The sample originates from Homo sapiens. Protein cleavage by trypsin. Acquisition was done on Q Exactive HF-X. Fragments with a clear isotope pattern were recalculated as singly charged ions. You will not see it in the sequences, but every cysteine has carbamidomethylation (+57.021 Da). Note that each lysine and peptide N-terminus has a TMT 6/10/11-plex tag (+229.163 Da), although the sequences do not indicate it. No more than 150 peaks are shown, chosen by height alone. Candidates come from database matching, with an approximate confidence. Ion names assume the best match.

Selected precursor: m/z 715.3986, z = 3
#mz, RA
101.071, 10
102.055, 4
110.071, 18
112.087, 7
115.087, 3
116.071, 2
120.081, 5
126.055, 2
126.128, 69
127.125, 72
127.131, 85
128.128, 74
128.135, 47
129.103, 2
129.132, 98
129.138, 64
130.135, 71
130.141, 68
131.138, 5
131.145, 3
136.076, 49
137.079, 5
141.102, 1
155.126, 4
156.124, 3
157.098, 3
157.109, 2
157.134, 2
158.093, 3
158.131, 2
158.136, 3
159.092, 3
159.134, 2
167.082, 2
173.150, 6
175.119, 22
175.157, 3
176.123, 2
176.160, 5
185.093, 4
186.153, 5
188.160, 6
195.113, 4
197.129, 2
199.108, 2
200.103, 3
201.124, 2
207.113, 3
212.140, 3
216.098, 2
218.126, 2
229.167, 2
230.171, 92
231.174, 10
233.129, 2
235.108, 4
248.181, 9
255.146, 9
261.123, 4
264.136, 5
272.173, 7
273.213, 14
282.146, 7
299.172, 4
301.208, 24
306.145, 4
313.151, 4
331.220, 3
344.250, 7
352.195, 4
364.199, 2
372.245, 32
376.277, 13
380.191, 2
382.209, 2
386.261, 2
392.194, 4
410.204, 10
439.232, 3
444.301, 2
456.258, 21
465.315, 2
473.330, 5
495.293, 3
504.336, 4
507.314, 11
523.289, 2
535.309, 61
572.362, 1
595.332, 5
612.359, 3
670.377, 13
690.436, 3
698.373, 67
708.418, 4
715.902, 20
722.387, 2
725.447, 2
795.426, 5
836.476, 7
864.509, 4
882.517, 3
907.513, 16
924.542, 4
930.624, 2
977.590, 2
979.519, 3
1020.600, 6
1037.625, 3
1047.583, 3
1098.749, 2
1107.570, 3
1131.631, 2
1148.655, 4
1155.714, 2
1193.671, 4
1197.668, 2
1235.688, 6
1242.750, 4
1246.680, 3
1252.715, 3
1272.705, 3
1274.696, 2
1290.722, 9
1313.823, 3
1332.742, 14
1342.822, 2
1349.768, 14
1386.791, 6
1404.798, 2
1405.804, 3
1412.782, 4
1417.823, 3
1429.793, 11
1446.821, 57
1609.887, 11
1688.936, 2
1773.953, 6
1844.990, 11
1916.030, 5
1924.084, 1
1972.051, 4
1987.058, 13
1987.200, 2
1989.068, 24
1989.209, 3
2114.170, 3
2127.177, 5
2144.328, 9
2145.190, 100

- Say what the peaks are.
  175.119 (y1) | 272.173 (y2) | 456.258 (y4) | 612.359 (y5) | 725.447 (y6) | 924.542 (y8) | 1037.625 (y9) | 1252.715 (y11) | 1349.768 (y12) | 1446.821 (y13) | 1609.887 (y14) | 301.208 (b1) | 372.245 (b2) | 535.309 (b3) | 698.373 (b4) | 795.426 (b5) | 979.519 (b7) | 1107.570 (b8) | 1688.936 (b13) | 157.109 (y1-H2O) | 158.093 (y1-NH3) | 255.146 (y2-NH3) | 439.232 (y4-NH3) | 595.332 (y5-NH3) | 708.418 (y6-NH3) | 836.476 (y7-NH3) | 907.513 (y8-NH3) | 1020.600 (y9-NH3) | 1148.655 (y10-NH3) | 1235.688 (y11-NH3) | 1332.742 (y12-NH3) | 1429.793 (y13-NH3) | 273.213 (a1) | 344.250 (a2) | 507.314 (a3) | 670.377 (a4) | 157.098 (int(PS-CO)) | 167.082 (int(PS-H2O)) | 185.093 (int(PS)) | 195.113 (int(PP)) | 200.103 (int(AQ)) | 207.113 (int(AY-CO)) | 216.098 (int(SQ)) | 233.129 (int(YP-CO)) | 235.108 (int(AY)) | 261.123 (int(YP)) | 264.136 (int(PPS-H2O)) | 282.146 (int(PPS)) | 313.151 (int(PSQ)) | 410.204 (int(PPSQ)) | 523.289 (int(PPSQI)) | 101.071 (imm. Q) | 112.087 (imm. R-NH3) | 136.076 (imm. Y) | 230.171 (intact tag) | 126.128 (tag reporter) | 127.125 (tag reporter) | 127.131 (tag reporter) | 128.128 (tag reporter) | 128.135 (tag reporter) | 129.132 (tag reporter) | 129.138 (tag reporter) | 130.135 (tag reporter) | 130.141 (tag reporter) | 131.138 (tag reporter) | 131.145 (tag reporter) | 137.079 (imm. Y 13C) | 176.123 (y1 13C) | 231.174 (intact tag 13C)

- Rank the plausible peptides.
  AAYYPPSQIAQLRPSPR [99%]

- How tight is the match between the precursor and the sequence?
  Compared with the calculated m/z (715.3986), the error amounts to -0.1 ppm.

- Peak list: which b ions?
  b1, b2, b3, b4, b5, b7, b8 and b13.

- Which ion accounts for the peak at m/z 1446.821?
  Ion y13 is the peak at m/z 1446.821: the last 13 residues (PPSQIAQLRPSPR), charge 1+.